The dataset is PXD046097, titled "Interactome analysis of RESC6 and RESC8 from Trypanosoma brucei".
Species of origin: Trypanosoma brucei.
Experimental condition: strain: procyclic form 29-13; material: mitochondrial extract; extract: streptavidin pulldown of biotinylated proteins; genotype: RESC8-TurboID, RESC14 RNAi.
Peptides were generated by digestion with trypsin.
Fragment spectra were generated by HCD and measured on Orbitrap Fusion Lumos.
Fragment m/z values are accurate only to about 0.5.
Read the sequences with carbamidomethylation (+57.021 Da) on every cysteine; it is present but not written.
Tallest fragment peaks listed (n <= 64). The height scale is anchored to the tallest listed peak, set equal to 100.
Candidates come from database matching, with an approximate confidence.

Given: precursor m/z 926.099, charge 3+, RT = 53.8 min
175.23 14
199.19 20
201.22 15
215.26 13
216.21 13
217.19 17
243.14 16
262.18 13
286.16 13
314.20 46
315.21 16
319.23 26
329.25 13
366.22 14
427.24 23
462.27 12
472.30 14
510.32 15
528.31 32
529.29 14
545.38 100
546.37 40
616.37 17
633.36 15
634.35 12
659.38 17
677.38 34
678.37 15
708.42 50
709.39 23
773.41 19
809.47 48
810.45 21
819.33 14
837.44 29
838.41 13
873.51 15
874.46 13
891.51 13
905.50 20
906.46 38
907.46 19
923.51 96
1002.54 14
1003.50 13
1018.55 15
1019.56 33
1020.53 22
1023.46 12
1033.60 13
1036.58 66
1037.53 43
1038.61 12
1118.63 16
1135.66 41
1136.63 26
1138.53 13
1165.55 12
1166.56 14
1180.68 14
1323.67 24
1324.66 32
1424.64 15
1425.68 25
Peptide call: YSDPTLCSVDTSSEVVLNTYPEGSR, probability 0.99
Modified residues: only the fixed ones
Calculated mass: 2775.2545 Da
Source protein: Reiske iron-sulfur protein, mitochondrial (Tb09.211.4700, Q38D40)
Location: 64-88
Organism: Trypanosoma brucei
Fragment ions:
m/z 545.38: y5
m/z 923.51: y8
m/z 1036.58: y9
m/z 708.42: y6
m/z 809.47: y7
m/z 1037.53: y9 isotope
m/z 1135.66: y10
m/z 546.37: y5 isotope
m/z 906.46: b8-H2O or y8-NH3
m/z 677.38: b6
m/z 1019.56: y9-NH3
m/z 528.31: y5-NH3
m/z 837.44: b7
m/z 319.23: y3
m/z 1136.63: y10 isotope
m/z 709.39: y6 isotope
m/z 1020.53: y9-NH3 isotope
m/z 810.45: y7 isotope
m/z 905.50: y8-H2O
m/z 659.38: b6-H2O
m/z 1118.63: y10-NH3
m/z 678.37: b6 isotope
m/z 1018.55: y9-H2O
m/z 175.23: y1
m/z 366.22: b3
m/z 529.29: y5-NH3 isotope
m/z 1138.53: b10
m/z 262.18: y2
m/z 838.41: b7 isotope
m/z 462.27: y8^2
m/z 1023.46: b9